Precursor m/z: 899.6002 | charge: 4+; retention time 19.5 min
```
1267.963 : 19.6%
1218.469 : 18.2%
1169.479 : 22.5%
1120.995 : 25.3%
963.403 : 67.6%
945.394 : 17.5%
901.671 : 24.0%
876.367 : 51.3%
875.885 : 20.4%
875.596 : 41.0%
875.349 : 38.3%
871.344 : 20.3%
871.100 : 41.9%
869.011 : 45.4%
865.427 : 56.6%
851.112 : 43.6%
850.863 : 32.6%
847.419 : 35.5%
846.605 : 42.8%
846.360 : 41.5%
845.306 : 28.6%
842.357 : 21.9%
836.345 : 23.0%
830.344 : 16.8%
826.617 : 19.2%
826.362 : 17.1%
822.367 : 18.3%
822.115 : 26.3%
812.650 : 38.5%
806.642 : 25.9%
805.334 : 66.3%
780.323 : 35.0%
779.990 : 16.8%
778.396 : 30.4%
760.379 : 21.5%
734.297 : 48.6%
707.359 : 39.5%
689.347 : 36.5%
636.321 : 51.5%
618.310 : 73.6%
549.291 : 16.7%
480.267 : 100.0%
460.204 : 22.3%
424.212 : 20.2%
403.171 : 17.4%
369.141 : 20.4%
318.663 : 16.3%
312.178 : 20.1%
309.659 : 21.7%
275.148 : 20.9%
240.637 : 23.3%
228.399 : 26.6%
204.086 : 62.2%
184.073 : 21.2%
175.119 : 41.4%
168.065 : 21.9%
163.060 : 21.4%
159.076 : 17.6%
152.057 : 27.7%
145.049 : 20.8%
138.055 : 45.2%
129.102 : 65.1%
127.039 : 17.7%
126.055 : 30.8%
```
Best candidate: KDTDGS[Phospho]RPSSALSS[Phospho]RS[Phospho]DDGGTTDVSAASS[Phospho]PAHR [10%] / KDTDGS[Phospho]RPSS[Phospho]ALSS[Phospho]RSDDGGTTDVSAASS[Phospho]PAHR [10%] / KDTDGS[Phospho]RPSSALS[Phospho]SRS[Phospho]DDGGTTDVSAASS[Phospho]PAHR [10%] / KDTDGS[Phospho]RPS[Phospho]SALSS[Phospho]RSDDGGTTDVSAASS[Phospho]PAHR [5%]
Observed mass: 3594.372 Da
Matched peaks for the leading candidate:
480.267	y4
963.403	y9
805.334	y7
865.427	y9-H3PO4
636.321	y6-H3PO4
876.367	y8
734.297	y6
175.119	y1
707.359	y7-H3PO4
778.396	y8-H3PO4
845.306	b23 3+
240.637	y4 2+
460.204	b4
275.148	y5-H3PO4 2+
312.178	y2
1218.469	b23-H3PO4 2+
945.394	y9-H2O
403.171	y7 2+
549.291	y5-H3PO4
318.663	y6-H3PO4 2+

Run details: Organisms in this study: Spodoptera frugiperda and Trichoplusia ni. Sample details: strain: Sf9; material: whole cell lysate; medium: IPL-41 medium without additives; time: 4 days; extract: tryptic glycopeptides, IP-HILIC enriched; fraction: IP-HILIC fraction 37. The digest was prepared with trypsin. The instrument in this experiment was Orbitrap Exploris 480.